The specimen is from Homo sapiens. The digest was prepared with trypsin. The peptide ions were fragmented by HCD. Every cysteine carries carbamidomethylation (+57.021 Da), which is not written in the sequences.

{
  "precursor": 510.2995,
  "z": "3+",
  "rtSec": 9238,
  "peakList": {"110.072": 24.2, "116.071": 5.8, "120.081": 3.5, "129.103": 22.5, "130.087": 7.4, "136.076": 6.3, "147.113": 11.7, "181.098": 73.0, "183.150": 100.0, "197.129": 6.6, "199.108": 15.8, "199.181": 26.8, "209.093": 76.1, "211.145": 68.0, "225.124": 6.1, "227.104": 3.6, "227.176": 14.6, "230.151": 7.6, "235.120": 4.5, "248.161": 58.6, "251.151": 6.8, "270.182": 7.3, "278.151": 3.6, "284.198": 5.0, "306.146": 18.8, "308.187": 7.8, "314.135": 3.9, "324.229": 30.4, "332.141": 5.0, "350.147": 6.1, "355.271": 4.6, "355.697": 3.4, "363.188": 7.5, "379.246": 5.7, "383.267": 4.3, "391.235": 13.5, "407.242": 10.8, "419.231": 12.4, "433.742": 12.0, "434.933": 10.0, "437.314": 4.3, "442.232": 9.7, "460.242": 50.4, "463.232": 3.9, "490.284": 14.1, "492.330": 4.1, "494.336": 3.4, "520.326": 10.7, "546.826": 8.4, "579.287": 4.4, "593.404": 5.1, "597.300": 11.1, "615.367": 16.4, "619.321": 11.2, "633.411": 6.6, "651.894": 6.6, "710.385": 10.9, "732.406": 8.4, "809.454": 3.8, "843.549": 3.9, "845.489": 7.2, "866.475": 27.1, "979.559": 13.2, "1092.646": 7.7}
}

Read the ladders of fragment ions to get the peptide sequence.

Precursor (3+) at m/z 510.2995: neutral mass 1527.877 Da.

y fragments, read from the C-terminus, starting with one water and one proton (19.018):
y1 147.113: +128.095 = K
y2 248.161: +101.048 = T
y3 363.188: +115.027 = a gap consistent with D
y4 460.242: +97.054 = P
y5 597.300: +137.058 = H
y6 710.385: +113.085 = L/I
y7 809.454: +99.069 = V
y8 866.475: +57.021 = G
y9 979.559: +113.084 = L/I
y10 1092.646: +113.087 = L/I
Remaining mass between the last y ion and MH+: 436.24 = a gap that this step does not resolve

Sequence with mass gaps: [436.24 Da]LLGVLHP[115.027 Da]TK. Leu and Ile weigh the same, so both are written L.

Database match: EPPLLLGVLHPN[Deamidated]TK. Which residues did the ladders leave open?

436.24: EPPL, 436.232 by calculation
115.027: N[Deamidated], 115.027 by calculation
Its calculated mass is 1527.866 Da, and the precursor gives 1527.877.

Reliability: confident, 99%
Peak annotations:
immonium H	110.072
y2-NH3++	116.071
y1-H2O	129.103
y1-NH3	130.087
y1	147.113
int PL-CO	183.150
a2	199.108
int LL-CO	199.181
b2-H2O	209.093
int PL	211.145
b2	227.104
int LL	227.176
y2-H2O	230.151
int HP	235.120
y2	248.161
int LH	251.151
int LGV	270.182
int LLG	284.198
b3-H2O	306.146
int PN[Deamidated]T	314.135
int PLL	324.229
int HPN[Deamidated]	350.147
y6++	355.697
y3	363.188
int LLGV	383.267
int GVLH	407.242
b4-H2O	419.231
y8++	433.742
y12+++	434.933
int PLLL	437.314
y4-H2O	442.232
y4	460.242
int LHPN[Deamidated]	463.232
y9++	490.284
int PLLLG	494.336
y10++	546.826
y5-H2O	579.287
int PLLLGV	593.404
y5	597.300
y12++	651.894
y6	710.385
y7	809.454
y8	866.475
y9	979.559
y10	1092.646